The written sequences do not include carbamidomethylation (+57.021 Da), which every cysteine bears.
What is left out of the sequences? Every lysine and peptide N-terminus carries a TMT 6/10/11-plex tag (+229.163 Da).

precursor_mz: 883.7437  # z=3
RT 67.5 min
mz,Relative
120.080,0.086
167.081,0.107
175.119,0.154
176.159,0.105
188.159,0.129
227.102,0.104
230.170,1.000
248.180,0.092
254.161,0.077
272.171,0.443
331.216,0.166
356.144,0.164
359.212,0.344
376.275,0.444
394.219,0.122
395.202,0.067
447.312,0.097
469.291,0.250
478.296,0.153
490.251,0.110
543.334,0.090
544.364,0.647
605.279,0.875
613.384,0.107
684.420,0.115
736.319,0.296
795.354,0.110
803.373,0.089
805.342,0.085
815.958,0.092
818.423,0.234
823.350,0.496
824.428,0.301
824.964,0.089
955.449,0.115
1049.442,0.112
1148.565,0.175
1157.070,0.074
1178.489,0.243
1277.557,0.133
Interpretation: EMDMSPEEVVAS(+79.97)PRAS(+79.97)PAK (confident, 99%)
Calculated mass: 2648.2034 Da
Precursor error: +2.2 ppm
Intensity explained: 69%
Bond coverage: 11 of 18
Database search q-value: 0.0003
Taxon: Homo sapiens
Peak labels: y1 at 376.28, y2 at 447.31, y3 at 544.36, b1 at 359.21, b2 at 490.25, b3 at 605.28, b4 at 736.32, b5 at 823.35, b7 at 1049.44, b8 at 1178.49, b9 at 1277.56, y4-H3PO4 at 613.38, y5-H3PO4 at 684.42, y7-H3PO4^2 at 469.29, b5-H2O at 805.34, a1 at 331.22, a5 at 795.35, PE internal at 227.10, PR internal at 254.16, PEE internal at 356.14, intact tag at 230.17

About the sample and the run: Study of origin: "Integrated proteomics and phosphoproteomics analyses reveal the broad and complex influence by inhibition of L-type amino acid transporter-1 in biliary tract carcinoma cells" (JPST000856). Source species: Homo sapiens. Cells treated with JPH203 for 1 day; proteins digested, TMT-labelled, phosphopeptides enriched by immobilized metal affinity chromatography (IMAC) or whole proteome analysed; fractionated; LC-MS/MS on Q Exactive with MS2-based TMT quantitation. Sample conditions: strain: KKU-213; material: biliary tract cancer cells; extract: IMAC phosphopeptide enrichment. The protein sample was treated with trypsin for digestion. Acquisition instrument: Q Exactive.